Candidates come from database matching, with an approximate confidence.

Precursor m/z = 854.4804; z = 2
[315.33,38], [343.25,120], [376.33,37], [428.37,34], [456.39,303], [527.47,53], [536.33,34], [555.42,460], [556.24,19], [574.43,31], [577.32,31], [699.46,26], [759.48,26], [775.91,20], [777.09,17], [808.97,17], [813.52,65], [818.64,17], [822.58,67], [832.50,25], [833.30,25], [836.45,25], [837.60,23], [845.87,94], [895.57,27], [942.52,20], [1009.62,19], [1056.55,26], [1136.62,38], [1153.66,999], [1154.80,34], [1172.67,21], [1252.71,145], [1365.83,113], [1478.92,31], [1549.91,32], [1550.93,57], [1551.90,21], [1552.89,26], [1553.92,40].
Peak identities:
mz,ion
1153.66,y7
555.42,b3
456.39,b2
1252.71,y8
343.25,b1
1365.83,y9
845.87,precursor-H2O²⁺
813.52,y4
527.47,a3
315.33,a1
1136.62,y7-NH3
376.33,y1
536.33,y2
428.37,a2
577.32,y7²⁺
895.57,b6
699.46,y3
1056.55,y6
1172.67,b8
942.52,y5
1009.62,b7
556.24,b3+i
Candidate: (tmt)-LLVPNENYC(cam)K(tmt) [confident]
Modified residues: a TMT 6/10/11-plex tag on the N-terminus, carbamidomethylation on C9 and a TMT 6/10/11-plex tag on K10 | Elemental formula: C71[13C]8H128N16[15N]2O21S | Theoretical neutral mass: 1706.9431 Da | Precursor mass error: +1.8 ppm | Intensity explained: 84% | Bond coverage: 9 of 9 | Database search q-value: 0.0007 | Organism: Homo sapiens | Peptide ends: one end was not made by the enzyme | Stretches of unproven order: none

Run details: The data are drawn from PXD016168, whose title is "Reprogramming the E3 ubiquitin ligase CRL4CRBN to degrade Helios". The analysed material came from Homo sapiens. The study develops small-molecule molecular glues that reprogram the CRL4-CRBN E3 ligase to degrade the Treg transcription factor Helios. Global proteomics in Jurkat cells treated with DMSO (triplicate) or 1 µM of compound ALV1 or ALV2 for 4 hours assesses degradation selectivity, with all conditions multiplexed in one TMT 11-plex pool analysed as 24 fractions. Sample details: run type: fraction series; strain: Jurkat; material: cells; health: T-cell acute lymphoblastic leukemia cell line; time: 4 hours; tmt channels: vehicle (DMSO) x3, ALV1 1 µM, ALV2 1 µM; fraction: 16. Proteins were proteolysed with trypsin. MS/MS on Orbitrap Fusion Lumos, fragmentation by CID. Expect fragment mass errors of up to 0.5 m/z.